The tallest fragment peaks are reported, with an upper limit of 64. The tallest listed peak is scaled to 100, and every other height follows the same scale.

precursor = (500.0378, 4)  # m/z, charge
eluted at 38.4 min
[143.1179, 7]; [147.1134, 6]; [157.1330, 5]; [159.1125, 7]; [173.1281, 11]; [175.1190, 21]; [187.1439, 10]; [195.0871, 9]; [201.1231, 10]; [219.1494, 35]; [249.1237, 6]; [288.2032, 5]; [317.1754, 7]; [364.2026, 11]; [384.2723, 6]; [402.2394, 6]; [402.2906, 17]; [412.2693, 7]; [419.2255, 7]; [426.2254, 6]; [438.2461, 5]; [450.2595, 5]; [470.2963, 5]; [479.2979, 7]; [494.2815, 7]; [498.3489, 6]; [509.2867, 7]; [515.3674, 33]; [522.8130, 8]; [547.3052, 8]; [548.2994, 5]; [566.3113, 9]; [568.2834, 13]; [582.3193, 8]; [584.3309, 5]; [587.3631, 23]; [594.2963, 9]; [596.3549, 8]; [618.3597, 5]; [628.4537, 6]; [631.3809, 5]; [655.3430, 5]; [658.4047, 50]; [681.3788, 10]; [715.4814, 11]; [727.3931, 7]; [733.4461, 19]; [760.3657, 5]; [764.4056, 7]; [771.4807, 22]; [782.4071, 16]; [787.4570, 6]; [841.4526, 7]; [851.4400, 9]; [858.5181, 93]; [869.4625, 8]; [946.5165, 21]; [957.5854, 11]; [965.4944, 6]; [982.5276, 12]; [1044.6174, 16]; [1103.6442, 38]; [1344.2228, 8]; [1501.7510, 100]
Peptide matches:
#1 FVGHKGDVLSVSIAK[Carbamidomethyl]NLR (75%)
Assignments: 175.1190: y1, 288.2032: y2, 587.3631: y4, 658.4047: y5, 771.4807: y6, 858.5181: y7, 957.5854: y8, 479.2979: y8^2, 1044.6174: y9, 522.8130: y9^2, 584.3309: y16^3, 470.2963: y8-H2O^2, 219.1494: a2

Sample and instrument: Material from Candida albicans was analysed. The study develops mass spectrometry and bioinformatics pipelines to detect low-level amino acid misincorporation across the Candida albicans proteome. It compares a wild-type strain with an engineered strain that misincorporates leucine at high levels at CUG codons. Each lysate was split into 8 gel fractions, and the fractions were reinjected using exclusion lists. Conditions of this sample: strain: T0; genotype: wild type; material: cells; medium: YPD; time: exponential phase (OD 1.0-1.5). Enzyme: trypsin. Measurements were performed with Q Exactive as the instrument.